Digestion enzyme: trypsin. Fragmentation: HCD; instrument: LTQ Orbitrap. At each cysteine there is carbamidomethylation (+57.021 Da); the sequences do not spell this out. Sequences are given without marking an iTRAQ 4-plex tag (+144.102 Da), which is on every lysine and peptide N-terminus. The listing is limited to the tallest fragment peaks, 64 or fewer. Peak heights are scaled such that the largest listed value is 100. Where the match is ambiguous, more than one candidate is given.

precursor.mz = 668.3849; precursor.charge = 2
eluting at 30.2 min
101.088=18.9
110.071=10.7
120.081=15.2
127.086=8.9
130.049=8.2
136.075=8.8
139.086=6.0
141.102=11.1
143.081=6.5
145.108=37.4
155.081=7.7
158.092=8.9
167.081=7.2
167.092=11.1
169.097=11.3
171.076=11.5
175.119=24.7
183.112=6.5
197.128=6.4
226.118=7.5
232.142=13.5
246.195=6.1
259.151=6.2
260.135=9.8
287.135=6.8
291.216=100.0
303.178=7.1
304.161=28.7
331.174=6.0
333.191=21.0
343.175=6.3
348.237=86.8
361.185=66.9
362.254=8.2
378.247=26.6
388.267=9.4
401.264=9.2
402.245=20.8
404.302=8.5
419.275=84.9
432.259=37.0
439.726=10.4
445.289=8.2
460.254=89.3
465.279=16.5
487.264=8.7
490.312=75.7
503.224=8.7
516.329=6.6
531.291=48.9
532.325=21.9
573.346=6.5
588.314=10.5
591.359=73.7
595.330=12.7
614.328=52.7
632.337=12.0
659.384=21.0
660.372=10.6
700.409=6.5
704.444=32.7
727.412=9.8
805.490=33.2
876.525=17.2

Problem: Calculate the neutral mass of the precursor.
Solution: 1334.755 Da, the result of (m/z minus 1.00728) times 2.

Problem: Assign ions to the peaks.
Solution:
y1	291.216
y2	348.237
y3	419.275
y4	490.312
y5	591.359
y6	704.444
y7	805.490
y8	876.525
b1	232.142
b2	361.185
b3	460.254
b4	531.291
b5	632.337
y3-H2O	401.264
y3-NH3	402.245
y5-H2O	573.346
b2-H2O	343.175
b5-H2O	614.328
b6-H2O	727.412
a2	333.191
a3	432.259
parent-H2O 2+	659.384
internal-AA	143.081
whole tag	145.108

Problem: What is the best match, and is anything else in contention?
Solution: SEVATLTAAGK (prob. 99%)